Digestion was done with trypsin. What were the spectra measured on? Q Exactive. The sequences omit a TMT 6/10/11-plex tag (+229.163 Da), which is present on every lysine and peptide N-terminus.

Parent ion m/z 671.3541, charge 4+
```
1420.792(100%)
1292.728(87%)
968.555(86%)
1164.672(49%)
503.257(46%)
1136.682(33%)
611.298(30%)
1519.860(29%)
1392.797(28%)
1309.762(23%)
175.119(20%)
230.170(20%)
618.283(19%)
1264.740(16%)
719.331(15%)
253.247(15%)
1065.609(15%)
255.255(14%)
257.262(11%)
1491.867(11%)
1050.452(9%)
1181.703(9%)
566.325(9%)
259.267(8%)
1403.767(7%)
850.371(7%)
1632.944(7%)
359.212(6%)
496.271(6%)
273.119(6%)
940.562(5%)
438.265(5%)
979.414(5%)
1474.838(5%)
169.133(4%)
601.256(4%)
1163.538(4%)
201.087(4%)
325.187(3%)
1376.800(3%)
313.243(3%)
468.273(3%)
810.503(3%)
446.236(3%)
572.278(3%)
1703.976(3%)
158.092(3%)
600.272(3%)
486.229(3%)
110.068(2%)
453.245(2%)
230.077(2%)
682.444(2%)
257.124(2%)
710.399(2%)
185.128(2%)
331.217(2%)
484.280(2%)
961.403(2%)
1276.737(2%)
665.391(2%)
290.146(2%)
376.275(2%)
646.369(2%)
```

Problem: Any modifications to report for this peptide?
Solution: Yes, the peptide is modified: deamidation on N15.

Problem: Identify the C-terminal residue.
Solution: Arginine [R].

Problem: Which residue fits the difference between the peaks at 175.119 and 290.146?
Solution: The difference is 115.027, which corresponds to aspartate (D), residue mass 115.027.

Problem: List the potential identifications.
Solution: EHDKPVQQVIAEMTN[Deamidated]GGVDR, secure

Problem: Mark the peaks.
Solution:
mz,ion
175.119,y1
290.146,y2
446.236,y4
503.257,y5
618.283,y6
719.331,y7
850.371,y8
979.414,y9
1050.452,y10
1163.538,y11
359.212,b1
496.271,b2
611.298,b3
968.555,b4
1065.609,b5
1164.672,b6
1292.728,b7
1420.792,b8
1519.860,b9
1632.944,b10
1703.976,b11
158.092,y1-NH3
273.119,y2-NH3
486.229,y5-NH3
600.272,y6-H2O
601.256,y6-NH3
961.403,y9-H2O
1403.767,b8-NH3
331.217,a1
468.273,a2
940.562,a4
1136.682,a6
1264.740,a7
1392.797,a8
1491.867,a9
185.128,int(IA)
201.087,int(AE)
230.077,int(N[Deamidated]GG)
257.124,int(QQ)
325.187,int(PVQ)
453.245,int(PVQQ)
682.444,int(KPVQ)
230.170,whole tag

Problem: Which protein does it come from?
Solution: Alcohol dehydrogenase 1 (P12886, Pisum sativum), residues 249 to 268 (not unique: other genes encoding it, 3).

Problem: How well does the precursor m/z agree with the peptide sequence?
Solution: From the calculated m/z, 671.3535, an error of +0.9 ppm follows.

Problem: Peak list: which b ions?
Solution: b1, b2, b3, b4, b5, b6, b7, b8, b9, b10 and b11.

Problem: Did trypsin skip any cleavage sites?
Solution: It has none.